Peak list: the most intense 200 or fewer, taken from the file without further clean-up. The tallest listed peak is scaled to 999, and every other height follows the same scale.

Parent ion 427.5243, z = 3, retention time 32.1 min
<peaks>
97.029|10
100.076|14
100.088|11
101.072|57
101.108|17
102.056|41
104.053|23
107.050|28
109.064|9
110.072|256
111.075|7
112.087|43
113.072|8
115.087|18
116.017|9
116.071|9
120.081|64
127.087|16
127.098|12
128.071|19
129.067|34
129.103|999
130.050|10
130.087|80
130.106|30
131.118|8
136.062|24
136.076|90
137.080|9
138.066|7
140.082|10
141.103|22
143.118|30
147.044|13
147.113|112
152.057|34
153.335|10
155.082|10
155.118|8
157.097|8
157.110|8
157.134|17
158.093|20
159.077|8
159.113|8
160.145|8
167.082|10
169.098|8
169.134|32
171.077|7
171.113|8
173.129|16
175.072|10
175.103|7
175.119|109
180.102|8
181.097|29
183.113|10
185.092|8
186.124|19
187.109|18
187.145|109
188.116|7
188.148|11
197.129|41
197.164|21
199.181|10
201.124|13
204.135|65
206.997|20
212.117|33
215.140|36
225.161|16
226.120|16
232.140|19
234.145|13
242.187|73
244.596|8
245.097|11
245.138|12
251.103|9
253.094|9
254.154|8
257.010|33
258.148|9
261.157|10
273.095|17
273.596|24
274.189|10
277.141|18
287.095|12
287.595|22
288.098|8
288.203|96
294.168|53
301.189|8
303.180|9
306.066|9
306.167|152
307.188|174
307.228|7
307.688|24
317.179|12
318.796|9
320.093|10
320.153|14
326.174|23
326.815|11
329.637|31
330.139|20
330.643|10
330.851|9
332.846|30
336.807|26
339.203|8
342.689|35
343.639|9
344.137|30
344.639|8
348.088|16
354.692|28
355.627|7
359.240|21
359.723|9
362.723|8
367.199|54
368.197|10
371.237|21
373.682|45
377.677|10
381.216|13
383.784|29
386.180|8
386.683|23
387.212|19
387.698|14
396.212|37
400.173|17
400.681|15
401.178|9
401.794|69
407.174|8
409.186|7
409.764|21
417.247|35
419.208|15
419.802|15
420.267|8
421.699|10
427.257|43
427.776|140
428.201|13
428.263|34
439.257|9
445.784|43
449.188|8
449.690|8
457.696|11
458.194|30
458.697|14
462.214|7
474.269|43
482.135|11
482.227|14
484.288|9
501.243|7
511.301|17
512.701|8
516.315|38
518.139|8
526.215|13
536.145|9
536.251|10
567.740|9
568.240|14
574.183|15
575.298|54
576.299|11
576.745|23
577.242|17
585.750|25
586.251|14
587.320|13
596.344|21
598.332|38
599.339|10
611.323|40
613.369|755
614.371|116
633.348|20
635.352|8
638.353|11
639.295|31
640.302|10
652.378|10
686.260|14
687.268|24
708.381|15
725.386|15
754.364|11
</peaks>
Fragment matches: 147.113 y1 +K | 204.135 y2 +G | 367.199 y3 +Y | 482.227 y4 +D | 294.168 b2 +HR | 287.095 b4++ +PE[+52.9115] | 686.260 b5 +L | 400.173 b6++ +I | 129.103 y1-H2O | 130.087 y1-NH3 | 186.124 y2-H2O | 187.109 y2-NH3 | 277.141 b2-NH3 | 101.108 immonium K | 110.072 immonium H | 112.087 immonium R-NH3 | 136.076 immonium Y | 111.075 immonium H 13C | 130.106 y1-H2O 13C | 137.080 immonium Y 13C
Ranking: {"HRPELIDYGK, carrying an iron(III) ion in place of three protons (+52.911 Da) at an undetermined site": "medium"}
Measured neutral mass: 1279.551 Da

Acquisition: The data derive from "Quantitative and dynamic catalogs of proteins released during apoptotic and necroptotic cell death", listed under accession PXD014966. The sample was obtained from Homo sapiens. Experimental condition: time: 3 h; method: label-free. The peptides come from proteins digested with trypsin. Fragmentation | HCD.